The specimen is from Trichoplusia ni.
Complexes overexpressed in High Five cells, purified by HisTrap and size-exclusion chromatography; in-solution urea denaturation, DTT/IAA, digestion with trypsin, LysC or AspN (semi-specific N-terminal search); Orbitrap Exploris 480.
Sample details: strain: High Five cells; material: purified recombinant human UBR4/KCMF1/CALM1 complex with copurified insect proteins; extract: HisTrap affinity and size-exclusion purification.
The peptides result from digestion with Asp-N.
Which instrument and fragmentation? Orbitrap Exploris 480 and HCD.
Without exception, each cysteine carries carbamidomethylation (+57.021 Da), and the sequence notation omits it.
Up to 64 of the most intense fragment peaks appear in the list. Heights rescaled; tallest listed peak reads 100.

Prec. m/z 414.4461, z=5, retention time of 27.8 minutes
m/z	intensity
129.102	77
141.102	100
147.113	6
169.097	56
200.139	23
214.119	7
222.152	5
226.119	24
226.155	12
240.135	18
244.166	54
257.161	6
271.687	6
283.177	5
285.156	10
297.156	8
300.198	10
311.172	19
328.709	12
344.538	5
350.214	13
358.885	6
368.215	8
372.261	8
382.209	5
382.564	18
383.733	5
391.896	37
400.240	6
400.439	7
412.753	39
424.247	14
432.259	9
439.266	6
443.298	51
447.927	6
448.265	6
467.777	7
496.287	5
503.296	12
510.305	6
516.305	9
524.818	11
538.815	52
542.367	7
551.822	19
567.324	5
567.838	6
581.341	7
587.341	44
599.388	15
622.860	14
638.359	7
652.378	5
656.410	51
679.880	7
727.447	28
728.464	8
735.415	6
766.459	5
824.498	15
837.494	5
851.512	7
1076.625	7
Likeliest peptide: APPQAKAAAKPAAAPAGGVAKPK
Match probability: 0.99
Not ruled out: none found
Modified residues: none
Molecular formula: C93H158N28O25
Calculated monoisotopic mass: 2067.1953 Da
Intensity explained: 79%
Taxon: Trichoplusia ni
Observed mass: 2067.194 Da
Labelled peaks:
ion	m/z
a2	141.102
y1-18	129.102
b2	169.097
y2	244.166
y4	443.298
y7	656.410
b13(2+)	587.341
y9(2+)	412.753
b13(3+)	391.896
y8	727.447
int(PQ)	226.119
int(AK)	200.139
int(PAAA)	311.172
b12(2+)	551.822
int(PAA)	240.135
y6	599.388
y9	824.498
b14(2+)	622.860
y2-18	226.155
y7(2+)	328.709
int(AGGV)	285.156
y6(2+)	300.198
b11(2+)	516.305
int(PQA)	297.156
y3	372.261
b8(2+)	368.215
y22(5+) M+1	400.439
y5	542.367
b10(2+)	467.777
int(AAA)	214.119
y13(2+)	567.838
b15(3+) M+1	448.265
y22(5+)	400.240
y5(2+)	271.687
b8	735.415
y1	147.113
b15(3+)	447.927
int(PQAKAA)	567.324
int(PQAKA)	496.287
b11(3+)	344.538
int(PAGGV)	382.209
y4(2+)	222.152